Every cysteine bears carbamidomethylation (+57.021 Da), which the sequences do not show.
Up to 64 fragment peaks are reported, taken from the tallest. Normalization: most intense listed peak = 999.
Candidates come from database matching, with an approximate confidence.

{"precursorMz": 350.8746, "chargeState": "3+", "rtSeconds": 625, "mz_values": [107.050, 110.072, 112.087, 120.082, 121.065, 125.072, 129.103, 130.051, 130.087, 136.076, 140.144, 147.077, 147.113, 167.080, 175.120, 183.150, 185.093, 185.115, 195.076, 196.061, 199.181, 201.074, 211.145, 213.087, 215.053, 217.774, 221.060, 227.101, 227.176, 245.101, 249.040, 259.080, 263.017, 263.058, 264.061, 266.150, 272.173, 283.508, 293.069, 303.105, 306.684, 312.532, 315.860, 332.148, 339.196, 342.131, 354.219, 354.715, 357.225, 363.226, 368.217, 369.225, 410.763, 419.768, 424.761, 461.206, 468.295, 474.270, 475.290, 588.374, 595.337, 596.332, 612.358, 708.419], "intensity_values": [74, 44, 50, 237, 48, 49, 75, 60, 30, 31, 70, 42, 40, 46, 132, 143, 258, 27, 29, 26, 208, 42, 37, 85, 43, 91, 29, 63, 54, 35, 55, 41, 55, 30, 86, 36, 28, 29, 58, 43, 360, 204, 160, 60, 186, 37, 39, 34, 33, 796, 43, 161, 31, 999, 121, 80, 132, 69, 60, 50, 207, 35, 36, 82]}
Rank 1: DPIISRPPR [confident, 99%]
Calculated mass: 1049.5982 Da | Precursor error: +3.6 ppm | Intensity explained: 63% | Bond coverage: 7 of 8 | Precursor neutral mass: 1049.602 Da | Order not fixed by the main ion series: S5-R6
Peaks accounted for: y1 +R 175.120 | y2 +P 272.173 | y3 +P 369.225 | y3^2+ 185.115 | y5 +SR 612.358 | y5^2+ 306.684 | y6^2+ +I 363.226 | y7^2+ +I 419.768 | y8^2+ +P 468.295 | y8^3+ 312.532 | b2 +DP 213.087 | y5-17 595.337 | y6-17 708.419 | y6-18^2+ 354.219 | y6-17^2+ 354.715 | y7-18^2+ 410.763 | b2-18 195.076 | a2 185.093 | PI-28 internal 183.150 | II-28 internal 199.181 | PI internal 211.145 | II internal 227.176 | ISR internal 357.225 | immonium R-17 112.087 | y5-17 isotope 596.332

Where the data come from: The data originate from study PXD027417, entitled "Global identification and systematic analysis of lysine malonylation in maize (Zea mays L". The material is from Zea mays. Experimental condition: strain: Qingnong-11; material: young leaves; time: four-leaf stage; setting: greenhouse, 25 °C; extract: anti-malonyllysine antibody enrichment of tryptic peptides. Digestion of the proteins employed trypsin. Fragmentation: HCD; instrument: Q Exactive Plus.